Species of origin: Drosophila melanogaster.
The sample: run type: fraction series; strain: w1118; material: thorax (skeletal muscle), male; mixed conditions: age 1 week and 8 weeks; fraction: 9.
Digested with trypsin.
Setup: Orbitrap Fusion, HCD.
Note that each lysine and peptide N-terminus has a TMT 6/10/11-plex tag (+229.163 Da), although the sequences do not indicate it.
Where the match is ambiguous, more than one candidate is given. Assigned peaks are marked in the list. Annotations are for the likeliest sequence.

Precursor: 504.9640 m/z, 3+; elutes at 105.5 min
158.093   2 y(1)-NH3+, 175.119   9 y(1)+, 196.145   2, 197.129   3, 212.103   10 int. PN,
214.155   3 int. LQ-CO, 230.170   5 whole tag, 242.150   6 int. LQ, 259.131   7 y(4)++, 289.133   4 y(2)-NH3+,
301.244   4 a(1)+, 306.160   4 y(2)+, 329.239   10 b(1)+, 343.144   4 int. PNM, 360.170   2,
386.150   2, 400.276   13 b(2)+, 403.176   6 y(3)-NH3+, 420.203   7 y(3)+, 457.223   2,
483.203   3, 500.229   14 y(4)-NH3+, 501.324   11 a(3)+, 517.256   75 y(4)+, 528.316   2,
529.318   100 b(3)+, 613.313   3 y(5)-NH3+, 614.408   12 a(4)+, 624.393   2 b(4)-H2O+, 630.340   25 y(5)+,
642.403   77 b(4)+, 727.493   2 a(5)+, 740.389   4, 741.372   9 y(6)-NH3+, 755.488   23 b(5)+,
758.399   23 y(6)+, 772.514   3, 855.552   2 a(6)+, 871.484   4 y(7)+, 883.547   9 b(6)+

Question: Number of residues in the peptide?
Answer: Its length is 11 residues.

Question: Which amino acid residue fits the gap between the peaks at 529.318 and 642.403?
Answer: Here the gap is 113.085, a match for leucine or isoleucine (L/I) with its residue mass of 113.084.

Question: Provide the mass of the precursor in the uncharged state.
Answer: A neutral mass of 1511.870 Da follows from (m/z − 1.00728) × 3.

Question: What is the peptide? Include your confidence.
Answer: VAEILQLPNMR, probability 99%

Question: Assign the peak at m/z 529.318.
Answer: The m/z 529.318 peak is b(3)+, meaning the first 3 residues (VAE), charge 1+.